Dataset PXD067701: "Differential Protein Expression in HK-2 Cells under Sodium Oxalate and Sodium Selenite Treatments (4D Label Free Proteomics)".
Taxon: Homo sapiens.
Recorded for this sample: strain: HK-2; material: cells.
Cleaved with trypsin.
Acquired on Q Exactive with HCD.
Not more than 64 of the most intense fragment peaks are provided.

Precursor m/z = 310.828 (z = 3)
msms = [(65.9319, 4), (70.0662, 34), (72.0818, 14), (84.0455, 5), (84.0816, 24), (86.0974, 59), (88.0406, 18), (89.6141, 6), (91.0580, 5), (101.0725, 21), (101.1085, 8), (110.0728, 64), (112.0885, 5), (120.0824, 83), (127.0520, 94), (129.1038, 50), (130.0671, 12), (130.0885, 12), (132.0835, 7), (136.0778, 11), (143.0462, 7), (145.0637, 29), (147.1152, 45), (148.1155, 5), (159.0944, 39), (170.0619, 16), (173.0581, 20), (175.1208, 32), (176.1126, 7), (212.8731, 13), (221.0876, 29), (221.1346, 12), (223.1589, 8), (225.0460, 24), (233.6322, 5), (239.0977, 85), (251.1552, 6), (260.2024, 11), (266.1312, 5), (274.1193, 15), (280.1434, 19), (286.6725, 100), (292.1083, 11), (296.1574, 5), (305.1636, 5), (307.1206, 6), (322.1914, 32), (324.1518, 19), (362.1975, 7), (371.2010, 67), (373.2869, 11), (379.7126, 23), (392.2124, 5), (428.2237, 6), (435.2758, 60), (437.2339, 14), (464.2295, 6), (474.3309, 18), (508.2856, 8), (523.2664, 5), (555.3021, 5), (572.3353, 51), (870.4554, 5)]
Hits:
#1 GDWHLFR - 99%
Modifications: none
Calculated mass: 929.4508 Da
Intensity explained: 51%
Cleavages seen: 5 of 6
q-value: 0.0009
Source protein: Kinase D-interacting substrate of 220 kDa (KIDINS220, Q9ULH0)
Position in protein: 1264-1270
Interpreted peaks:
86.10  Imm-L/I
88.04  Imm-D
110.07  Imm-H
112.09  Imm-R-NH3
120.08  Imm-F
145.06  a2
159.09  Imm-W
173.06  b2
175.12  y1
223.16  internal HL-CO
251.16  internal HL
286.67  y4++
305.16  y2-NH3
322.19  y2
324.15  internal WH
371.20  y5-NH3++
379.71  y5++
428.22  y6-H2O++
435.28  y3
437.23  internal WHL
572.34  y4